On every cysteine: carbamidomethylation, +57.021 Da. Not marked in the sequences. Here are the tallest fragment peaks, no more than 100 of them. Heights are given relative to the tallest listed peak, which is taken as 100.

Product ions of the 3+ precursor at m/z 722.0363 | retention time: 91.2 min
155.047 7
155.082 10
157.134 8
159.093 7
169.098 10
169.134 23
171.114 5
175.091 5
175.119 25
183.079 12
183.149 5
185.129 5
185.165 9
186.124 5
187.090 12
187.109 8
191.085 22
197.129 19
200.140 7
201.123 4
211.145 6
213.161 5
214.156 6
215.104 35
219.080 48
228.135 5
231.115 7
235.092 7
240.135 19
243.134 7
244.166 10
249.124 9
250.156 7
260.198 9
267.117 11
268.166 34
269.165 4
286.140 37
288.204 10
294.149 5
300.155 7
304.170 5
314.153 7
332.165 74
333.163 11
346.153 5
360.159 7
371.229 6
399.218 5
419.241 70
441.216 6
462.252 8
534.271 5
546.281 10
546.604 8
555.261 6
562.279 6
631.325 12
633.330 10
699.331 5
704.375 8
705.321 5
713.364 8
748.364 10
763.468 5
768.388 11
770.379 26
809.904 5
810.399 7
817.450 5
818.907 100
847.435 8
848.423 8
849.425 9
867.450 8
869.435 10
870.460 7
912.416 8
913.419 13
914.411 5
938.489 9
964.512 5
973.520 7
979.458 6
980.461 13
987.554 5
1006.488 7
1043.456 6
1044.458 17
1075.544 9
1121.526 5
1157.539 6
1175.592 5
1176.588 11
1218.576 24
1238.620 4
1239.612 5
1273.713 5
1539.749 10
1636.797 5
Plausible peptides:
1. M[+15.9949]AIPVPPGFYHAVHPDPFR (90%)
PTMs: oxidation on M1
Elemental formula: C103H146N26O24S
Calculated monoisotopic mass: 2163.0724 Da
Precursor mass error: +6.8 ppm
Bonds covered: 13 of 18
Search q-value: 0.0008
Organism: Bombyx mori
Observed mass: 2163.087 Da
Residues the ladder does not order: M1-A2, P4-V5, P7-F9, P17-F18
Fragment annotation:
* 175.119 = y1
* 419.241 = y3
* 534.271 = y4
* 631.325 = y5
* 768.388 = y6
* 867.450 = y7
* 938.489 = y8
* 1075.544 = y9
* 1238.620 = y10
* 1539.749 = y13
* 770.379 = y13^2
* 1636.797 = y14
* 818.907 = y14^2
* 973.520 = y17^2
* 219.080 = b2
* 332.165 = b3
* 809.904 = y14-H2O^2
* 810.399 = y14-NH3^2
* 964.512 = y17-H2O^2
* 155.082 = b2-CH4SO
* 268.166 = b3-CH4SO
* 314.153 = b3-H2O
* 704.375 = b7-H2O
* 191.085 = a2
* 304.170 = a3
* 157.134 = internal AI-CO
* 169.134 = internal PV-CO
* 171.114 = internal AV
* 183.149 = internal IP-CO
* 185.129 = internal AI
* 197.129 = internal PV
* 211.145 = internal IP
* 360.159 = internal DPF
* 699.331 = internal PPGFYH
* 1239.612 = y10+i
Probably mixed in: VDALMDEINFM[+15.9949]K, 2+, precursor 721.34. Ions: b2 215.104, b3 286.140, y2 294.149, y3 441.216, y4 555.261, y7 912.416, y8 1043.456

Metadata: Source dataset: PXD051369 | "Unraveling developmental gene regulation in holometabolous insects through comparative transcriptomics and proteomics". This one is from Bombyx mori. Recorded for this sample: material: whole animal; time: pupa, day 3 post-pupation; stage: pupa. Cleaved with trypsin. Acquired on Orbitrap Exploris 480 with HCD.